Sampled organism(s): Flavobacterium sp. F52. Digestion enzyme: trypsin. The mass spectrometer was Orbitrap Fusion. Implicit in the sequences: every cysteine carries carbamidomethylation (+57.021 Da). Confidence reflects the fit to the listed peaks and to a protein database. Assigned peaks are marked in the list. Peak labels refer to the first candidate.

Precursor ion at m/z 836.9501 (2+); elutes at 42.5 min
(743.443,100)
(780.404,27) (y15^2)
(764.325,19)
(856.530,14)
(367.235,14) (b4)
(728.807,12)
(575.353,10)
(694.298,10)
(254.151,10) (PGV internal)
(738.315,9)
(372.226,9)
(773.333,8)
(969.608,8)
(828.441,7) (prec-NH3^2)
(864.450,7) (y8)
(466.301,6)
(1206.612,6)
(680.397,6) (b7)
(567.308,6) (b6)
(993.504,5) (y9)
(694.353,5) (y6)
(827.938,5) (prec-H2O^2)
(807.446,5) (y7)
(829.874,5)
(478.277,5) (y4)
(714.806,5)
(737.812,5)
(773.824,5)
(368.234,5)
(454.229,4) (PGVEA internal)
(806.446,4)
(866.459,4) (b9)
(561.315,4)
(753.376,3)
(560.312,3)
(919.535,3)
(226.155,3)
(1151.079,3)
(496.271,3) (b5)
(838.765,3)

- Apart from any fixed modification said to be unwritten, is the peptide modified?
  No, nothing to report.

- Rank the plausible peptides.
  IPGVEALEGITDVGFR
Assignment confidence: 99%

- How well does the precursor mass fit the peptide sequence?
  m/z (calc) = 836.9489; error = +1.5 ppm.

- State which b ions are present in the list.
  b4, b5, b6, b7 and b9.